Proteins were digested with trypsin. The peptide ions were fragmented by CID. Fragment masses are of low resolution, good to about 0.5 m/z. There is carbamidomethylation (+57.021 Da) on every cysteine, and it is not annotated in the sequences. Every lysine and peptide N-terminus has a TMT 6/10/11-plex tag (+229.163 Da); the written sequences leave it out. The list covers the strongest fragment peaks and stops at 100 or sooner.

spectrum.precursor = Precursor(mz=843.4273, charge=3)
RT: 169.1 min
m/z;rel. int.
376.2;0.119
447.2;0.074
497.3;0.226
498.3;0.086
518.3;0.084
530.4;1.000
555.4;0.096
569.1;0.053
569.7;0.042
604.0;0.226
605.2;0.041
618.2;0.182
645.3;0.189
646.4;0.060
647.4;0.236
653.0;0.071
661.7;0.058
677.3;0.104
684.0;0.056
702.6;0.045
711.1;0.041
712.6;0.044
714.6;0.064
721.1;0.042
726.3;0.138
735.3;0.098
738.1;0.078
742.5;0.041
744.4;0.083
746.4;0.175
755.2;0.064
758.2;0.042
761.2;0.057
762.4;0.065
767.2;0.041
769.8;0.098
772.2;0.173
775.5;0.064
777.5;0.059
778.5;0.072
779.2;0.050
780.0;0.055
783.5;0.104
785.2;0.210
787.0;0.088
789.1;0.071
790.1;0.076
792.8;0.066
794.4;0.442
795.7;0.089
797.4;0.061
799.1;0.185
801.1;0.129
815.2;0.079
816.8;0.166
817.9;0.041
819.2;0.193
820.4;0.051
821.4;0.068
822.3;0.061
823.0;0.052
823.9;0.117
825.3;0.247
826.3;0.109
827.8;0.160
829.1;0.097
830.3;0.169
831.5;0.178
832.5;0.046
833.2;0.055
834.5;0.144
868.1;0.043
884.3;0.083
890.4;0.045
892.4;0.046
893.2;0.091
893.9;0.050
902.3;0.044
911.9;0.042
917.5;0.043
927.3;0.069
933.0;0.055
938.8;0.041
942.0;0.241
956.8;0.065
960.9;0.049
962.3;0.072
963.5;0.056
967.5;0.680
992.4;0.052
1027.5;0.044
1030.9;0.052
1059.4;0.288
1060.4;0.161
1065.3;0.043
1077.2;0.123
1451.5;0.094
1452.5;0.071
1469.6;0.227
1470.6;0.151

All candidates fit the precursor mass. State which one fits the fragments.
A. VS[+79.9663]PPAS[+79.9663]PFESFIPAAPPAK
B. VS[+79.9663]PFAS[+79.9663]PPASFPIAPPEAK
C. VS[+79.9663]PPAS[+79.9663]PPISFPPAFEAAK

C
The matched b and y ions number 8 for A, 3 for B and 13 for C.

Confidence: 99%
Peak annotations:
m/z 376.2: y1
m/z 447.2: y2
m/z 518.3: y3
m/z 794.4: y5
m/z 1059.4: y8
m/z 530.4: y8^2
m/z 604.0: y9^2
m/z 801.1: y13^2
m/z 884.3: y14^2
m/z 761.2: b5
m/z 618.2: b9^2
m/z 1469.6: b11
m/z 1077.2: b18^2
m/z 830.3: b6-H3PO4
m/z 1451.5: b11-H2O
m/z 726.3: b11-H2O^2
m/z 783.5: b13-H3PO4^2
m/z 819.2: b14-H3PO4^2
m/z 892.4: b15-H3PO4^2
m/z 647.4: y4 or y10^2
m/z 735.3: b11^2 or b12-H3PO4^2
m/z 1060.4: y8 iso1
m/z 1452.5: b11-H2O iso1
m/z 1470.6: b11 iso1